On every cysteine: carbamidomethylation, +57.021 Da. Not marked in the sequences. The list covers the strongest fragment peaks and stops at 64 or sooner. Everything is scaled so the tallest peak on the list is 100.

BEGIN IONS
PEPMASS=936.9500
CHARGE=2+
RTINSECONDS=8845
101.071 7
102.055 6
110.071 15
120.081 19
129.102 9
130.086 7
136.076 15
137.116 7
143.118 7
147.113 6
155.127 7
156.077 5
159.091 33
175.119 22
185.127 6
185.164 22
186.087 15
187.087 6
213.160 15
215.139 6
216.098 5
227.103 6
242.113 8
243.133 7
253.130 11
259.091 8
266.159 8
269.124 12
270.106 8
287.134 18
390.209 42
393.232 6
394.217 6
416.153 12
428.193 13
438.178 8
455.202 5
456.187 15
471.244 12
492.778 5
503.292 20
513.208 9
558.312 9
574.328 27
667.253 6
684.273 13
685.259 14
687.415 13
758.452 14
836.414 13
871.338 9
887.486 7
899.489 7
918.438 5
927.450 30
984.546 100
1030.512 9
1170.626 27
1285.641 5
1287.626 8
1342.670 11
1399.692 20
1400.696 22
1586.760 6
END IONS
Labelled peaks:
984.55 → y(9)+
390.21 → y(3)+
159.09 → immonium W
927.45 → p-H2O++
574.33 → y(5)+
1170.63 → y(10)+
175.12 → y(1)+
1400.70 → y(13)+ M+1
1399.69 → y(13)+
503.29 → y(4)+
287.13 → b(3)+
456.19 → b(4)-NH3+
186.09 → b(2)+
685.26 → b(7)-NH3+
758.45 → y(7)+
684.27 → b(7)-H2O+
687.42 → y(6)+
416.15 → internal-WGGD
269.12 → b(3)-H2O+
1342.67 → y(12)+
871.34 → b(8)-NH3+
513.21 → b(5)-NH3+
270.11 → b(3)-NH3+
887.49 → y(8)+
101.07 → a(1)+
102.06 → immonium E
227.10 → internal-PE
185.13 → internal-AL
1285.64 → y(11)+
492.78 → y(9)++
216.10 → internal-SQ
455.20 → b(4)-H2O+
Rank 1: QGTWGGDWPEALAISQR isolated at M+1
Chance of being right: 90%
Modifications: none | Chemical formula: C83H122N24O26 | Theoretical neutral mass: 1870.8962 Da | Share of listed intensity explained: 65% | Bond coverage: 14 of 16 | Source protein: IgG receptor FcRn large subunit p51 (FCGRT, P55899) | Residues: 147-163 | Species: Homo sapiens | Observed mass: 1871.885 Da (M+1 peak)

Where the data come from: Origin (species): Homo sapiens. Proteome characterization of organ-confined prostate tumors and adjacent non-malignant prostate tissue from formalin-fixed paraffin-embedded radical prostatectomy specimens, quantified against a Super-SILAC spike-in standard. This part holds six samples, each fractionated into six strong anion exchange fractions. Sample conditions: material: prostate tissue, FFPE radical prostatectomy; method: Super-SILAC spike-in standard, Q Exactive; extract: whole cell protein extract, FASP digest, SAX fractionation. Protein cleavage by trypsin. The technique used to fragment the peptides was HCD.